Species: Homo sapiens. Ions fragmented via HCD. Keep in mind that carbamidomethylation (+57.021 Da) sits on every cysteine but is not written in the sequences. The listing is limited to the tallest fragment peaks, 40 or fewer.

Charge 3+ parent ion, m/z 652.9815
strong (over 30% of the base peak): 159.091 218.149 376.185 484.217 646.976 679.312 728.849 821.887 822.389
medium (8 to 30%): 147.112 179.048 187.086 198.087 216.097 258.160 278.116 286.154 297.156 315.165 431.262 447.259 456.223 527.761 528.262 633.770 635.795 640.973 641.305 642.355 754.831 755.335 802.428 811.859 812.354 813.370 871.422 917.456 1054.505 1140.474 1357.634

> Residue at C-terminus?
Lysine, i.e. K.

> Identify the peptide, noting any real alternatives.
1) QSVWVSTDHDEIENVAK: 99%

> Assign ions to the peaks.
147.11 (y1 +K); 218.15 (y2 +A); 431.26 (y4 +NV); 802.43 (y7 +EIE); 917.46 (y8 +D); 1054.51 (y9 +H); 527.76 (y9(2+)); 635.80 (y11(2+) +TD); 679.31 (y12(2+) +S); 728.85 (y13(2+) +V); 821.89 (y14(2+) +W); 871.42 (y15(2+) +V); 216.10 (b2 +QS); 315.17 (b3 +V); 813.37 (y14-NH3(2+)); 198.09 (b2-H2O); 297.16 (b3-H2O); 484.22 (b4-NH3); 633.77 (b11-H2O(2+)); 754.83 (b13-H2O(2+)); 811.86 (b14-H2O(2+)); 812.35 (b14-NH3(2+)); 646.98 (parent-H2O(3+)); 258.16 (int. VW-CO); 286.15 (int. VW); 159.09 (imm(W)); 528.26 (y9(2+)+i); 755.34 (b13-H2O(2+)+i); 822.39 (y14(2+)+i)